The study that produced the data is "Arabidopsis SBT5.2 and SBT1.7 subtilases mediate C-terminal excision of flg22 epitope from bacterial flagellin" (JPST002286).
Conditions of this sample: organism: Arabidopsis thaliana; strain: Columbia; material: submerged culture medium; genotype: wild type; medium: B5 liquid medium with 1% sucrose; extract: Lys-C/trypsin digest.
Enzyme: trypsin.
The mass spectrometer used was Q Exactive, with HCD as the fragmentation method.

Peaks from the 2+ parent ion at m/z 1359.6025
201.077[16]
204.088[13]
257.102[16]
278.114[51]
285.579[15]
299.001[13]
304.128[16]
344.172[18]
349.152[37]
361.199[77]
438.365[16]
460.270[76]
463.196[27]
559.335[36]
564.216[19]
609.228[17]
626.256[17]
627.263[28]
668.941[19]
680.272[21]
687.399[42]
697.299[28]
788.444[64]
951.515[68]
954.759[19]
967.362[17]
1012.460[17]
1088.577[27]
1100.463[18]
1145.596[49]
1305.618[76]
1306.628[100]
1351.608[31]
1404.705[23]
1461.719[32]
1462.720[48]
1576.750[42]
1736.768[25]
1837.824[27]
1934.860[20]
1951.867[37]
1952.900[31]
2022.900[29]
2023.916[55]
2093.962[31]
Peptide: ANYNYAANTC[+57.0215]NGVC[+57.0215]GHYTQVVWR [firm]
Mods: carbamidomethylation on C10 and carbamidomethylation on C14
Calculated monoisotopic mass: 2717.1863 Da
Mass error: +1.5 ppm
Intensity explained: 62%
Backbone bonds with an ion: 15 of 22
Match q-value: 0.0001
Observed mass: 2717.190 Da
Matched peaks: int. NY 278.114; y2-NH3 344.172; b3 349.152; y2 361.199; y3 460.270; b4 463.196; y4 559.335; b5-NH3 609.228; b5 626.256; b6-NH3 680.272; y5 687.399; b6 697.299; y6 788.444; y7 951.515; y8 1088.577; y9 1145.596; y10 1305.618; y10 M+1 1306.628; y11 1404.705; y12 1461.719; y12 M+1 1462.720